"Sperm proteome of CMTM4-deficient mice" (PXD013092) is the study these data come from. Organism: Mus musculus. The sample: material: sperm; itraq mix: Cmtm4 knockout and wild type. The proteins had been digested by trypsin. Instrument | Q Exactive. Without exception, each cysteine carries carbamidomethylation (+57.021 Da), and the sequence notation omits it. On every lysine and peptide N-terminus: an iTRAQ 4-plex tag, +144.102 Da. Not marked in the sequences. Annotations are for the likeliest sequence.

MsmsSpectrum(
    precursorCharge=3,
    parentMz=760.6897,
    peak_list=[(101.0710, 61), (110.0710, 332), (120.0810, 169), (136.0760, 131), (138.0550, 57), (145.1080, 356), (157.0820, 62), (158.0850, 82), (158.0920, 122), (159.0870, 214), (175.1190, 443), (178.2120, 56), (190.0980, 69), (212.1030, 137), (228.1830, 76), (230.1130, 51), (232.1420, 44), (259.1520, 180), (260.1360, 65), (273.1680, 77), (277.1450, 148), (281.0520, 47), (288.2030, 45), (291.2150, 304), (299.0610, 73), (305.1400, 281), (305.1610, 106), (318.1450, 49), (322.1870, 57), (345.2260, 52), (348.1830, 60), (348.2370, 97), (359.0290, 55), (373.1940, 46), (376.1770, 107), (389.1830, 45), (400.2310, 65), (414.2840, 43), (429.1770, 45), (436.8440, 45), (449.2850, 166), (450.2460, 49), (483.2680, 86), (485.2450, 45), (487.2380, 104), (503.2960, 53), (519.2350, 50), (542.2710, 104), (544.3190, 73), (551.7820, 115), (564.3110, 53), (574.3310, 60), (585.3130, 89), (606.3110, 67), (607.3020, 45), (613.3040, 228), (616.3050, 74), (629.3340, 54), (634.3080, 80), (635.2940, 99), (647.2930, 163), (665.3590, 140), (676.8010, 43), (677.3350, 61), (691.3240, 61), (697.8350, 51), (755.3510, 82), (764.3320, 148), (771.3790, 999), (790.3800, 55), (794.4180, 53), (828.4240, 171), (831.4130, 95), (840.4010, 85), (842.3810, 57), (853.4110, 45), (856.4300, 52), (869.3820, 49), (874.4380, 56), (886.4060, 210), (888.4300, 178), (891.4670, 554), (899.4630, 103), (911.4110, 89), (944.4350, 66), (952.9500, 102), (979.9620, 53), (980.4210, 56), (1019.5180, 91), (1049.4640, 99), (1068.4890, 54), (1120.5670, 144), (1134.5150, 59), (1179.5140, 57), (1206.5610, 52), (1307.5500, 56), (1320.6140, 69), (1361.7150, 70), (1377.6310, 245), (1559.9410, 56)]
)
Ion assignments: y1 +R 175.12 | y2 +F 322.19 | y4 +GA 450.25 | y7 +GYT 771.38 | y8 +N[Deamidated] 886.41 | y9 +Y 1049.46 | y11 +EE 1307.55 | y12++ +K 790.38 | y15++ +PNN 952.95 | b1 +C 305.14 | b2 +A 376.18 | b7++ 551.78 | b8++ +E 616.31 | b9++ +Y 697.84 | b10++ +N[Deamidated] 755.35 | y1-NH3 158.09 | y2-NH3 305.16 | y8-NH3 869.38 | b8-H2O++ 607.30 | b9-NH3 1377.63 | a1 277.15 | a2 348.18 | internal-TGA-H2O 212.10 | internal-TGA 230.11 | internal-PNNKEE 856.43 | F immonium 120.08 | Y immonium 136.08 | tag ion 145.11
Best candidate: CAPNNKEEYN[Deamidated]GYTGAFR
How sure: 0.99
Close rivals: none in contention
Molecular formula: C93[13C]6H146N26[15N]2O32S; Calculated monoisotopic mass: 2279.0521 Da; Mass error: -2.1 ppm; Intensity explained: 40%; Cleavages seen: 11 of 16; Observed mass: 2279.047 Da; Order not shown by the fragments: P3-N5, G11-T13, G14-A15